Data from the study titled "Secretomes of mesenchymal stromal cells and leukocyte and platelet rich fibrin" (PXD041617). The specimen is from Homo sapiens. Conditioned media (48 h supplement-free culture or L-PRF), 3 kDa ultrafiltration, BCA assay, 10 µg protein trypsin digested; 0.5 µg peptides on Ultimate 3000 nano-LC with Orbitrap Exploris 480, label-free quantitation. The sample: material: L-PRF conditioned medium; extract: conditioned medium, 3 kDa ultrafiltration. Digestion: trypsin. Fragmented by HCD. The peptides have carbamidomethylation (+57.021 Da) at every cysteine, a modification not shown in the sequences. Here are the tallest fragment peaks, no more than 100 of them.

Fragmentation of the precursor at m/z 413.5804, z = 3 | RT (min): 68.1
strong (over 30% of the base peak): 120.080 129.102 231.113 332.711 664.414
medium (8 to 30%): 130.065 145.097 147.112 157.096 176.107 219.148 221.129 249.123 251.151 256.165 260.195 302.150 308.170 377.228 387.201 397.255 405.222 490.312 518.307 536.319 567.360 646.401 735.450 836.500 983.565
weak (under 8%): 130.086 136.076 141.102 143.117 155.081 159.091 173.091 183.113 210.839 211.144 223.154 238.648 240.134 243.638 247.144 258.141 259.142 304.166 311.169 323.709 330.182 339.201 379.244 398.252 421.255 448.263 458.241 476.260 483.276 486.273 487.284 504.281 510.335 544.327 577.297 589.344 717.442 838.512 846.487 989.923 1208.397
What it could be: {"VGVFTAPGLHLK": "firm, 99%"}
Theoretical neutral mass: 1237.7183 Da; Mass error: +0.9 ppm; Matched intensity: 77%; Cleavages seen: 10 of 11; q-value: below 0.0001; Protein match: Angiotensinogen (AGT, P01019); Position in protein: 200-211
Ion assignments: 147.112 y(1), 260.195 y(2), 397.255 y(3), 510.335 y(4), 567.360 y(5), 664.414 y(6), 332.711 y(6)^2+, 735.450 y(7), 836.500 y(8), 983.565 y(9), 157.096 b(2), 256.165 b(3), 504.281 b(5), 130.086 y(1)-17, 379.244 y(3)-18, 483.276 y(9)-18^2+, 486.273 b(5)-18, 129.102 a(2), 145.097 int TA-28, 155.081 int PG, 173.091 int TA, 219.148 int VF-28, 221.129 int FT-28, 223.154 int LH-28, 231.113 int FT-18, 247.144 int VF, 249.123 int FT, 251.151 int LH, 304.166 int GVF, 308.170 int GLH, 339.201 int APGL, 405.222 int PGLH, 421.255 int GLHL, 518.307 int PGLHL, 120.080 immonium F